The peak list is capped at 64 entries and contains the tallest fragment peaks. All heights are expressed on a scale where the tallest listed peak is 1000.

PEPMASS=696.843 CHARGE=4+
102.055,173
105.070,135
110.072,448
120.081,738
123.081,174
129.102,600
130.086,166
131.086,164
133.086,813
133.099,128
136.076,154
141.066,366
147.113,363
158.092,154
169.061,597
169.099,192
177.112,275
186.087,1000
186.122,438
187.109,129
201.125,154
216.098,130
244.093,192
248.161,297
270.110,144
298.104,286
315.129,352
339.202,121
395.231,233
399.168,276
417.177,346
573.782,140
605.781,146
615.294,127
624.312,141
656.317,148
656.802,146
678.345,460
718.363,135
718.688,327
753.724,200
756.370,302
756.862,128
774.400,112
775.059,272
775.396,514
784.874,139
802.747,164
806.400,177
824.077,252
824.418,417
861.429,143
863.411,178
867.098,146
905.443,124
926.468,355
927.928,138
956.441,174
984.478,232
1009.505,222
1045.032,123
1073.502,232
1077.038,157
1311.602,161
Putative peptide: ANEFGIK[Carbamidomethyl]LEDVSITHM[Oxidation]TFGPEFTK - more likely than not
Precursor neutral mass: 2783.343 Da
Annotation:
186.09 → b2
120.08 → F immonium
129.10 → y1-H2O
169.06 → b2-NH3
775.40 → y20^3 iso1
678.35 → y6
110.07 → H immonium
824.42 → y21^3 iso1
147.11 → y1
926.47 → y8
315.13 → b3
756.37 → y13^2
248.16 → y2
298.10 → b3-NH3
775.06 → y20^3
824.08 → y21^3
395.23 → y3
984.48 → y17^2
1073.50 → y9
1009.51 → y9-CH4SO
244.09 → internal NE
169.10 → internal VS-H2O
863.41 → y15^2
102.06 → E immonium
130.09 → y1-NH3
1311.60 → y11
1077.04 → y18^2
158.09 → a2
201.13 → internal SI
656.32 → y11^2
605.78 → y10^2
867.10 → y22^3
573.78 → y10-CH4SO^2
927.93 → y16^2
718.36 → y18^3
216.10 → internal NE-CO
187.11 → internal VS
1045.03 → y18-CH4SO^2

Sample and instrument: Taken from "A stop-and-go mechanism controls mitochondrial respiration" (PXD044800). This one is from Saccharomyces cerevisiae. The sample: material: mitochondria. Digestion: trypsin. Acquired on Orbitrap Exploris 480.